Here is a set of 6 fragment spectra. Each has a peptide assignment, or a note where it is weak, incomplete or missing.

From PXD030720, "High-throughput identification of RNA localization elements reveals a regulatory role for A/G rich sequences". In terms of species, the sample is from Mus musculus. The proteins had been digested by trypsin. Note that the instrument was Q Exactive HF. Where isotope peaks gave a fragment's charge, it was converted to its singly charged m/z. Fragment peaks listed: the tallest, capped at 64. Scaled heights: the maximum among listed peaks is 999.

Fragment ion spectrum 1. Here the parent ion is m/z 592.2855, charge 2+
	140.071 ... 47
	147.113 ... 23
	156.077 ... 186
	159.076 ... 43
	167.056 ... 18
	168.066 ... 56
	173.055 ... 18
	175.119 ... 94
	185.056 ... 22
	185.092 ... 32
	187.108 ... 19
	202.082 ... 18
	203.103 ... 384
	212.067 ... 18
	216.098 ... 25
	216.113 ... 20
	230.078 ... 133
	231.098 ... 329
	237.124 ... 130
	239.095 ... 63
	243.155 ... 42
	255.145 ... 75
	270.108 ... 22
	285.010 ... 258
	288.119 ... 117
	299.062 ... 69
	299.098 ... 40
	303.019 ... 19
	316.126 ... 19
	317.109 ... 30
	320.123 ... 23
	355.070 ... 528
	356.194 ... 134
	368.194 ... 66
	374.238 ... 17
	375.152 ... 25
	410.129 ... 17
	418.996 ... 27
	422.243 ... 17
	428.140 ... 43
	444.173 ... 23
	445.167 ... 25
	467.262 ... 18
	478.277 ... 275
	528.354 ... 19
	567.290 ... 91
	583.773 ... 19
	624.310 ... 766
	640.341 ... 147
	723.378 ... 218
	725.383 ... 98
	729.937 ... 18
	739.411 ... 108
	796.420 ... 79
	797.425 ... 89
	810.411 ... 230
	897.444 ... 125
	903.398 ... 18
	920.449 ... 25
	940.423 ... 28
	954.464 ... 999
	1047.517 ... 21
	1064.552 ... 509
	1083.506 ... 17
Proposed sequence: DNSQVNAVTVH 80%
Fragment ions:
	140.071 ... 47 ?
	147.113 ... 23 ?
	156.077 ... 186 y1+
	159.076 ... 43 ?
	167.056 ... 18 ?
	168.066 ... 56 ?
	173.055 ... 18 ?
	175.119 ... 94 ?
	185.056 ... 22 ?
	185.092 ... 32 ?
	187.108 ... 19 ?
	202.082 ... 18 a2+
	203.103 ... 384 ?
	212.067 ... 18 b2-H2O+
	216.098 ... 25 ?
	216.113 ... 20 ?
	230.078 ... 133 b2+
	231.098 ... 329 ?
	237.124 ... 130 ?
	239.095 ... 63 ?
	243.155 ... 42 ?
	255.145 ... 75 y2+
	270.108 ... 22 ?
	285.010 ... 258 ?
	288.119 ... 117 ?
	299.062 ... 69 ?
	299.098 ... 40 b3-H2O+
	303.019 ... 19 ?
	316.126 ... 19 ?
	317.109 ... 30 b3+
	320.123 ... 23 ?
	355.070 ... 528 ?
	356.194 ... 134 y3+
	368.194 ... 66 ?
	374.238 ... 17 ?
	375.152 ... 25 ?
	410.129 ... 17 ?
	418.996 ... 27 ?
	422.243 ... 17 ?
	428.140 ... 43 b4-NH3+
	444.173 ... 23 ?
	445.167 ... 25 b4+
	467.262 ... 18 ?
	478.277 ... 275 ?
	528.354 ... 19 ?
	567.290 ... 91 ?
	583.773 ... 19 p-NH3++
	624.310 ... 766 ?
	640.341 ... 147 y6+
	723.378 ... 218 ?
	725.383 ... 98 ?
	729.937 ... 18 ?
	739.411 ... 108 y7+
	796.420 ... 79 ?
	797.425 ... 89 ?
	810.411 ... 230 ?
	897.444 ... 125 ?
	903.398 ... 18 ?
	920.449 ... 25 ?
	940.423 ... 28 ?
	954.464 ... 999 ?
	1047.517 ... 21 ?
	1064.552 ... 509 ?
	1083.506 ... 17 ?

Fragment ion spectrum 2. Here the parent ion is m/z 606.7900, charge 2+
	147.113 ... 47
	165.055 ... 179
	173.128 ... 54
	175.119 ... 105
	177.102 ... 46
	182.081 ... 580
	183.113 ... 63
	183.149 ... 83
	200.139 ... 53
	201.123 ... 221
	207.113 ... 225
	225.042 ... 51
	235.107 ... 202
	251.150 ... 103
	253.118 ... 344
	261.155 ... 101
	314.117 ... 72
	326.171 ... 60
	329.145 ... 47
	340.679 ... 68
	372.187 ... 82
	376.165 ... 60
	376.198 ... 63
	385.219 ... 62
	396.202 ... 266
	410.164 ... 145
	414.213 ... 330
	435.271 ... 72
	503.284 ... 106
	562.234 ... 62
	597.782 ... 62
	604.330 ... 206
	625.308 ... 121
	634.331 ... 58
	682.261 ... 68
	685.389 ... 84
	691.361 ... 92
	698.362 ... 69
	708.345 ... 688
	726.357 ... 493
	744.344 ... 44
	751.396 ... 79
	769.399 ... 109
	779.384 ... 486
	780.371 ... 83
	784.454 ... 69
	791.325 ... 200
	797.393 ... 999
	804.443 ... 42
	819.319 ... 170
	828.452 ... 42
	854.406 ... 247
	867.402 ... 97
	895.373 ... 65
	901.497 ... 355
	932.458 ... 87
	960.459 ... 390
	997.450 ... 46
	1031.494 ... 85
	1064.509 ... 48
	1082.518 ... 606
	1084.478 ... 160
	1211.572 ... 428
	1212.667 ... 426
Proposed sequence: HLYPNTAYAY 99%
Chemical formula: C58H77N13O16
Mass error: +3.6 ppm
Intensity explained: 49%
Fragment ions:
	147.113 ... 47 ?
	165.055 ... 179 ?
	173.128 ... 54 ?
	175.119 ... 105 ?
	177.102 ... 46 ?
	182.081 ... 580 y1+
	183.113 ... 63 ?
	183.149 ... 83 ?
	200.139 ... 53 ?
	201.123 ... 221 ?
	207.113 ... 225 ?
	225.042 ... 51 ?
	235.107 ... 202 y2-H2O+
	251.150 ... 103 b2+
	253.118 ... 344 y2+
	261.155 ... 101 ?
	314.117 ... 72 ?
	326.171 ... 60 ?
	329.145 ... 47 ?
	340.679 ... 68 ?
	372.187 ... 82 ?
	376.165 ... 60 ?
	376.198 ... 63 ?
	385.219 ... 62 ?
	396.202 ... 266 b3-H2O+
	410.164 ... 145 ?
	414.213 ... 330 b3+
	435.271 ... 72 ?
	503.284 ... 106 ?
	562.234 ... 62 ?
	597.782 ... 62 p-H2O++
	604.330 ... 206 ?
	625.308 ... 121 b5+
	634.331 ... 58 ?
	682.261 ... 68 ?
	685.389 ... 84 ?
	691.361 ... 92 ?
	698.362 ... 69 a6+
	708.345 ... 688 b6-H2O+
	726.357 ... 493 b6+
	744.344 ... 44 ?
	751.396 ... 79 ?
	769.399 ... 109 a7+
	779.384 ... 486 b7-H2O+
	780.371 ... 83 b7-NH3+
	784.454 ... 69 ?
	791.325 ... 200 ?
	797.393 ... 999 b7+
	804.443 ... 42 ?
	819.319 ... 170 ?
	828.452 ... 42 ?
	854.406 ... 247 ?
	867.402 ... 97 ?
	895.373 ... 65 ?
	901.497 ... 355 ?
	932.458 ... 87 a8+
	960.459 ... 390 b8+
	997.450 ... 46 ?
	1031.494 ... 85 b9+
	1064.509 ... 48 ?
	1082.518 ... 606 ?
	1084.478 ... 160 ?
	1211.572 ... 428 ?
	1212.667 ... 426 ?

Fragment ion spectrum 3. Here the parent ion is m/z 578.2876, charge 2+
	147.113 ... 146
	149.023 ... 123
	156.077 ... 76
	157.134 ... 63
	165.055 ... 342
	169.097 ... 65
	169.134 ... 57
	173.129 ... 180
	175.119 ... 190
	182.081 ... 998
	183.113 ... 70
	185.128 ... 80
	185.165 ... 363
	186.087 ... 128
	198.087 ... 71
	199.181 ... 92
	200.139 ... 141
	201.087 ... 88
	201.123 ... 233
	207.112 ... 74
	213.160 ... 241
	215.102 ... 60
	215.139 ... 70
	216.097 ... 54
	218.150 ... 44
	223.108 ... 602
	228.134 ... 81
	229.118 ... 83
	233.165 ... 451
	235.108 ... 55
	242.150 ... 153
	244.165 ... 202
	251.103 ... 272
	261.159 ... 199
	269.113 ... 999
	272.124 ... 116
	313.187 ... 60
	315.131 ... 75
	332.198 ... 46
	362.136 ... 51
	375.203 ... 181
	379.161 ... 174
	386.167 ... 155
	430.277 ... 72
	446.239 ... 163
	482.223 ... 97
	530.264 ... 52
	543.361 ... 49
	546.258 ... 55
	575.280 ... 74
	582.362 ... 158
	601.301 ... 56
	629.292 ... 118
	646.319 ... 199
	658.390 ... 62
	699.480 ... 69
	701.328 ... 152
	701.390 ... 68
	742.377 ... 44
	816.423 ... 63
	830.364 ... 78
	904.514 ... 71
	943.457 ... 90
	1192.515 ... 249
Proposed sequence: FLNAEALQSY 99%
Chemical formula: C53H78N12O17
Mass error: -0.1 ppm
Intensity explained: 43%
Fragment ions:
	147.113 ... 146 ?
	149.023 ... 123 ?
	156.077 ... 76 ?
	157.134 ... 63 ?
	165.055 ... 342 ?
	169.097 ... 65 ?
	169.134 ... 57 ?
	173.129 ... 180 ?
	175.119 ... 190 ?
	182.081 ... 998 y1+
	183.113 ... 70 ?
	185.128 ... 80 ?
	185.165 ... 363 ?
	186.087 ... 128 ?
	198.087 ... 71 ?
	199.181 ... 92 ?
	200.139 ... 141 ?
	201.087 ... 88 ?
	201.123 ... 233 ?
	207.112 ... 74 ?
	213.160 ... 241 ?
	215.102 ... 60 ?
	215.139 ... 70 ?
	216.097 ... 54 ?
	218.150 ... 44 ?
	223.108 ... 602 ?
	228.134 ... 81 ?
	229.118 ... 83 ?
	233.165 ... 451 a2+
	235.108 ... 55 ?
	242.150 ... 153 ?
	244.165 ... 202 ?
	251.103 ... 272 y2-H2O+
	261.159 ... 199 b2+
	269.113 ... 999 y2+
	272.124 ... 116 AEA internal
	313.187 ... 60 ALQ internal
	315.131 ... 75 NAE internal
	332.198 ... 46 ?
	362.136 ... 51 ?
	375.203 ... 181 b3+
	379.161 ... 174 y3-H2O+
	386.167 ... 155 NAEA internal
	430.277 ... 72 ?
	446.239 ... 163 b4+
	482.223 ... 97 ?
	530.264 ... 52 ?
	543.361 ... 49 ?
	546.258 ... 55 ?
	575.280 ... 74 b5+
	582.362 ... 158 ?
	601.301 ... 56 ?
	629.292 ... 118 b6-NH3+
	646.319 ... 199 b6+
	658.390 ... 62 ?
	699.480 ... 69 ?
	701.328 ... 152 ?
	701.390 ... 68 ?
	742.377 ... 44 b7-NH3+
	816.423 ... 63 ?
	830.364 ... 78 ?
	904.514 ... 71 ?
	943.457 ... 90 ?
	1192.515 ... 249 ?

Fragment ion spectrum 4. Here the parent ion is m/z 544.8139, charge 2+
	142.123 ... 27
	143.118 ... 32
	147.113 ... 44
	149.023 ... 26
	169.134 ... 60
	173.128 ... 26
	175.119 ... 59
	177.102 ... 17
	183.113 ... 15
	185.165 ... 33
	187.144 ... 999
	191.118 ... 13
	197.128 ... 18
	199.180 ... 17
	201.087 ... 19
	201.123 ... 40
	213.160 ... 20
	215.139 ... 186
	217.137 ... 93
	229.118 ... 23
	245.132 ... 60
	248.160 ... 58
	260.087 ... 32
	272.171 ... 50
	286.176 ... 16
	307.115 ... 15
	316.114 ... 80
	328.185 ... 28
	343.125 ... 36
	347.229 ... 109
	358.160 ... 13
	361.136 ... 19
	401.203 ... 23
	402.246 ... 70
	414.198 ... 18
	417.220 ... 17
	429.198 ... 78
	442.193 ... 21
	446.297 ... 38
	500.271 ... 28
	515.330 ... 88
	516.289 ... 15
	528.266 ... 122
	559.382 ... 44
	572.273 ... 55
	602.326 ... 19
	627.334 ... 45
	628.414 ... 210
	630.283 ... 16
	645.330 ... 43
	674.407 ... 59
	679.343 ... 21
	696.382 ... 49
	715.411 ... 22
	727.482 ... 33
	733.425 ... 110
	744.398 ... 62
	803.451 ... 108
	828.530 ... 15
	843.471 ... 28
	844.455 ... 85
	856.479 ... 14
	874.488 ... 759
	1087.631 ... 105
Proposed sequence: TIAEDLVVTK 99%
Chemical formula: C48H85N11O17
Mass error: +0.7 ppm
Intensity explained: 60%
Fragment ions:
	142.123 ... 27 ?
	143.118 ... 32 ?
	147.113 ... 44 y1+
	149.023 ... 26 ?
	169.134 ... 60 ?
	173.128 ... 26 VT-CO internal
	175.119 ... 59 ?
	177.102 ... 17 ?
	183.113 ... 15 VT-H2O internal
	185.165 ... 33 LV-CO internal
	187.144 ... 999 a2+
	191.118 ... 13 ?
	197.128 ... 18 b2-H2O+
	199.180 ... 17 ?
	201.087 ... 19 AE internal
	201.123 ... 40 VT internal
	213.160 ... 20 LV internal
	215.139 ... 186 b2+
	217.137 ... 93 ?
	229.118 ... 23 DL internal
	245.132 ... 60 ?
	248.160 ... 58 y2+
	260.087 ... 32 ?
	272.171 ... 50 ?
	286.176 ... 16 b3+
	307.115 ... 15 ?
	316.114 ... 80 AED internal
	328.185 ... 28 DLV internal
	343.125 ... 36 ?
	347.229 ... 109 y3+
	358.160 ... 13 EDL internal
	361.136 ... 19 ?
	401.203 ... 23 ?
	402.246 ... 70 ?
	414.198 ... 18 ?
	417.220 ... 17 ?
	429.198 ... 78 IAED internal
	442.193 ... 21 ?
	446.297 ... 38 y4+
	500.271 ... 28 ?
	515.330 ... 88 ?
	516.289 ... 15 ?
	528.266 ... 122 ?
	559.382 ... 44 y5+
	572.273 ... 55 ?
	602.326 ... 19 ?
	627.334 ... 45 ?
	628.414 ... 210 ?
	630.283 ... 16 ?
	645.330 ... 43 ?
	674.407 ... 59 y6+
	679.343 ... 21 ?
	696.382 ... 49 ?
	715.411 ... 22 ?
	727.482 ... 33 ?
	733.425 ... 110 ?
	744.398 ... 62 ?
	803.451 ... 108 y7+
	828.530 ... 15 ?
	843.471 ... 28 ?
	844.455 ... 85 ?
	856.479 ... 14 y8-H2O+
	874.488 ... 759 y8+
	1087.631 ... 105 ?

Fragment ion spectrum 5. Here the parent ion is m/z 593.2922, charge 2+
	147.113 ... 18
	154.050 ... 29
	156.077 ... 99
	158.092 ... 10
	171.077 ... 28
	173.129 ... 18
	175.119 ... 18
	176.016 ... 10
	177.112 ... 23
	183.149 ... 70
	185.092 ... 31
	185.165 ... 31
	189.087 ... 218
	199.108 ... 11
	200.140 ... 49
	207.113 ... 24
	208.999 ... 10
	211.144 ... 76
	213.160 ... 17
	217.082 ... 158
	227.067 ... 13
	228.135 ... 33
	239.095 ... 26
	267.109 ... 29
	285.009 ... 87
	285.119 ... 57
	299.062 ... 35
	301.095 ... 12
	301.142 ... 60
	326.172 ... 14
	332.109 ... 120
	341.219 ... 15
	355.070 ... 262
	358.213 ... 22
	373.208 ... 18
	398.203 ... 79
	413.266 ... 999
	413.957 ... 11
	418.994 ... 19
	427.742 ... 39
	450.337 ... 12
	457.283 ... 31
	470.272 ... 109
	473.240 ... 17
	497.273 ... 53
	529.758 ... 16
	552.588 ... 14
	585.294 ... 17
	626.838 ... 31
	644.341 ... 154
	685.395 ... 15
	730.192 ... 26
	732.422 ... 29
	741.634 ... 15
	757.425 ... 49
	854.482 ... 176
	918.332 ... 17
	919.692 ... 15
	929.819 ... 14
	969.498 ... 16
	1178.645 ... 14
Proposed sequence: SEDPLFVLEH 99%
Chemical formula: C54H80N12O18
Mass error: -1.3 ppm
Intensity explained: 36%
Fragment ions:
	147.113 ... 18 ?
	154.050 ... 29 ?
	156.077 ... 99 y1+
	158.092 ... 10 ?
	171.077 ... 28 ?
	173.129 ... 18 ?
	175.119 ... 18 ?
	176.016 ... 10 ?
	177.112 ... 23 ?
	183.149 ... 70 ?
	185.092 ... 31 ?
	185.165 ... 31 ?
	189.087 ... 218 a2+
	199.108 ... 11 ?
	200.140 ... 49 ?
	207.113 ... 24 ?
	208.999 ... 10 ?
	211.144 ... 76 ?
	213.160 ... 17 ?
	217.082 ... 158 b2+
	227.067 ... 13 ?
	228.135 ... 33 ?
	239.095 ... 26 ?
	267.109 ... 29 y2-H2O+
	285.009 ... 87 ?
	285.119 ... 57 y2+
	299.062 ... 35 ?
	301.095 ... 12 ?
	301.142 ... 60 ?
	326.172 ... 14 DPL internal
	332.109 ... 120 b3+
	341.219 ... 15 ?
	355.070 ... 262 ?
	358.213 ... 22 PLF internal
	373.208 ... 18 ?
	398.203 ... 79 y3+
	413.266 ... 999 ?
	413.957 ... 11 ?
	418.994 ... 19 ?
	427.742 ... 39 y7++
	450.337 ... 12 ?
	457.283 ... 31 PLFV internal
	470.272 ... 109 ?
	473.240 ... 17 DPLF internal
	497.273 ... 53 y4+
	529.758 ... 16 ?
	552.588 ... 14 ?
	585.294 ... 17 ?
	626.838 ... 31 ?
	644.341 ... 154 y5+
	685.395 ... 15 ?
	730.192 ... 26 ?
	732.422 ... 29 ?
	741.634 ... 15 ?
	757.425 ... 49 y6+
	854.482 ... 176 y7+
	918.332 ... 17 ?
	919.692 ... 15 ?
	929.819 ... 14 ?
	969.498 ... 16 y8+
	1178.645 ... 14 ?

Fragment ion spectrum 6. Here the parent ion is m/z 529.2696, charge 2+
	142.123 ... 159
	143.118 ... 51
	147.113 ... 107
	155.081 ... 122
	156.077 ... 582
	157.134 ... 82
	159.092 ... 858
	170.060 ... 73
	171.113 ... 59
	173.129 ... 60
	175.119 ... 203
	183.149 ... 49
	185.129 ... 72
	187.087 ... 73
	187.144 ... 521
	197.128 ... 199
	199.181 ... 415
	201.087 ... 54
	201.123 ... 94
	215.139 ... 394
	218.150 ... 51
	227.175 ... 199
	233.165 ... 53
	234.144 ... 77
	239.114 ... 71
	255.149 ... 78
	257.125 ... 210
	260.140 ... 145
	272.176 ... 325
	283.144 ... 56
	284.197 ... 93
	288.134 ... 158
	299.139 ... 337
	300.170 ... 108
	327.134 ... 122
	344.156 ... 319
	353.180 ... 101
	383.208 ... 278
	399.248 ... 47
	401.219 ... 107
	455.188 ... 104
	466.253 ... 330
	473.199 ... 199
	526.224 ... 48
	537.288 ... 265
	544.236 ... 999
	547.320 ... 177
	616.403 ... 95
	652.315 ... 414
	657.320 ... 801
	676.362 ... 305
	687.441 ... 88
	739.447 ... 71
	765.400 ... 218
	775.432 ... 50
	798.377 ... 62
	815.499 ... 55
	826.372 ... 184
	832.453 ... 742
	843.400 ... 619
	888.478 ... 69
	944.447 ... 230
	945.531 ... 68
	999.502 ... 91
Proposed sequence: ITWLAESTH 99%
Chemical formula: C48H72N12O15
Mass error: +0.6 ppm
Intensity explained: 56%
Fragment ions:
	142.123 ... 159 ?
	143.118 ... 51 ?
	147.113 ... 107 ?
	155.081 ... 122 ?
	156.077 ... 582 y1+
	157.134 ... 82 LA-CO internal
	159.092 ... 858 immonium W
	170.060 ... 73 ?
	171.113 ... 59 ?
	173.129 ... 60 ?
	175.119 ... 203 ?
	183.149 ... 49 ?
	185.129 ... 72 LA internal
	187.087 ... 73 ?
	187.144 ... 521 a2+
	197.128 ... 199 b2-H2O+
	199.181 ... 415 ?
	201.087 ... 54 AE internal
	201.123 ... 94 ?
	215.139 ... 394 b2+
	218.150 ... 51 ?
	227.175 ... 199 ?
	233.165 ... 53 ?
	234.144 ... 77 ?
	239.114 ... 71 y2-H2O+
	255.149 ... 78 ?
	257.125 ... 210 y2+
	260.140 ... 145 TW-CO internal
	272.176 ... 325 WL-CO internal
	283.144 ... 56 ?
	284.197 ... 93 ?
	288.134 ... 158 TW internal
	299.139 ... 337 ?
	300.170 ... 108 WL internal
	327.134 ... 122 ?
	344.156 ... 319 y3+
	353.180 ... 101 ?
	383.208 ... 278 b3-H2O+
	399.248 ... 47 ?
	401.219 ... 107 b3+
	455.188 ... 104 y4-H2O+
	466.253 ... 330 ?
	473.199 ... 199 y4+
	526.224 ... 48 y5-H2O+
	537.288 ... 265 ?
	544.236 ... 999 y5+
	547.320 ... 177 ?
	616.403 ... 95 ?
	652.315 ... 414 ?
	657.320 ... 801 y6+
	676.362 ... 305 ?
	687.441 ... 88 ?
	739.447 ... 71 ?
	765.400 ... 218 ?
	775.432 ... 50 ?
	798.377 ... 62 ?
	815.499 ... 55 ?
	826.372 ... 184 ?
	832.453 ... 742 ?
	843.400 ... 619 y7+
	888.478 ... 69 ?
	944.447 ... 230 y8+
	945.531 ... 68 ?
	999.502 ... 91 ?